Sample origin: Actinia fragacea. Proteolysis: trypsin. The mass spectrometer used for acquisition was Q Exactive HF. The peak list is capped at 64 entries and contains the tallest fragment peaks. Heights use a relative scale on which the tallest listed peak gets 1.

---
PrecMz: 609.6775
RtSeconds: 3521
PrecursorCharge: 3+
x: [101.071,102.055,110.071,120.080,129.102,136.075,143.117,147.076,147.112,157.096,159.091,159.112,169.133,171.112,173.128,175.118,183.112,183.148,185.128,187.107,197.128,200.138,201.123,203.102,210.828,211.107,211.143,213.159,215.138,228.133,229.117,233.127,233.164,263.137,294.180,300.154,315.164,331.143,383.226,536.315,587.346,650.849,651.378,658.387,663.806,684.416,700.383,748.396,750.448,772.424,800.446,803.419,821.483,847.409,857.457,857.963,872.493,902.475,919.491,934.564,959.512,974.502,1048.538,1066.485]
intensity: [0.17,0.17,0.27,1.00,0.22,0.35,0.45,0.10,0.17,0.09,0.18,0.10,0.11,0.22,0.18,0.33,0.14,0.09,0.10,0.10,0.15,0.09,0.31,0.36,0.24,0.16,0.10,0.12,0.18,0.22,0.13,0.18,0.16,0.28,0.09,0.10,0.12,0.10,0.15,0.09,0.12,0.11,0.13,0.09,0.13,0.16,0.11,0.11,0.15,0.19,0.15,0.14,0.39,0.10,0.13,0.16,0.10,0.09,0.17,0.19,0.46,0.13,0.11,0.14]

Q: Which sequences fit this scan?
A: INSLVNDHLAVYSLIR, 99%

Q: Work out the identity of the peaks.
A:
ion	m/z
imm(H)	110.071
imm(Y)	136.075
y(1)	175.118
a(2)	200.138
b(2)-17	211.107
b(2)	228.133
b(3)	315.164
y(9)^2	536.315
y(11)^2	650.849
y(5)	651.378
y(12)^2	700.383
y(6)	750.448
y(14)^2	800.446
y(7)	821.483
y(15)^2	857.457
y(15)^2 M+1	857.963
y(8)	934.564

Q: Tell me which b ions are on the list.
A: b2 and b3.

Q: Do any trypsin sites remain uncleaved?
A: None were missed.